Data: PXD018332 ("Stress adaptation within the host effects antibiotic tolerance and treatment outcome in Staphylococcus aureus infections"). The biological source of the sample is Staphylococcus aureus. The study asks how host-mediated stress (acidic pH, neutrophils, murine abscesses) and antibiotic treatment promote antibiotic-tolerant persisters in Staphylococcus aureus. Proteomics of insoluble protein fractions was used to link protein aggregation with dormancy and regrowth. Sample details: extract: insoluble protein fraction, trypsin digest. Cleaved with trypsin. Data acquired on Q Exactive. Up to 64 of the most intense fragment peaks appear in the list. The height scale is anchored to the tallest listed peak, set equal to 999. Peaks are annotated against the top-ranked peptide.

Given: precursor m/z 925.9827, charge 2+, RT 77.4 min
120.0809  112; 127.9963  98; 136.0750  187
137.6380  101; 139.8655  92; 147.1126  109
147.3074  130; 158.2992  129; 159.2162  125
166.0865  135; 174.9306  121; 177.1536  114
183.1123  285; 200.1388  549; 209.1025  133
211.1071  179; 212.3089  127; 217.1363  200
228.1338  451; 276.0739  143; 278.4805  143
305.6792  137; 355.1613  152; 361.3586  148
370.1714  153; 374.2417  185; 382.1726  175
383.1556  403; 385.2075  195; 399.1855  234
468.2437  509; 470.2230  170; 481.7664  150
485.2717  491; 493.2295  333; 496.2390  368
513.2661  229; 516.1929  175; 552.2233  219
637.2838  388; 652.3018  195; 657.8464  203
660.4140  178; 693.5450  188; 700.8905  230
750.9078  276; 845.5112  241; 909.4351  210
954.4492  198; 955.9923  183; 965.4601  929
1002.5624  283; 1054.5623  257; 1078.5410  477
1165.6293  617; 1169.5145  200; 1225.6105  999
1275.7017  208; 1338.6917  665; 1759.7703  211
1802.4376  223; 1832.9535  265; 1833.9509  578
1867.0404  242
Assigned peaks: immonium F = 120.0809; y1 = 147.1126; a2 = 200.1388; b2-NH3 = 211.1071; b2 = 228.1338; internal IIF = 374.2417; b4-H2O = 382.1726; b4-NH3 = 383.1556; internal VDGI = 385.2075; a5 = 485.2717; b5-NH3 = 496.2390; b5 = 513.2661; y5 = 637.2838; y9 = 965.4601; y10 = 1078.5410; y11 = 1225.6105; y12 = 1338.6917
Top hit: QVDGIIFLGGTITEEMK, probability 0.90
Chemical formula: C82H135N19O27S
Theoretical neutral mass: 1849.9496 Da
Error: +0.7 ppm
Intensity explained: 41%
Backbone bonds with an ion: 7 of 16
Source protein: Catabolite control protein A (ccpA, P67655)
Position in protein: 116-132
Species: Staphylococcus aureus
Neutral mass: 1849.951 Da
Residues the ladder does not order: Q1-V2, D3-I5, G9-I12, T13-M16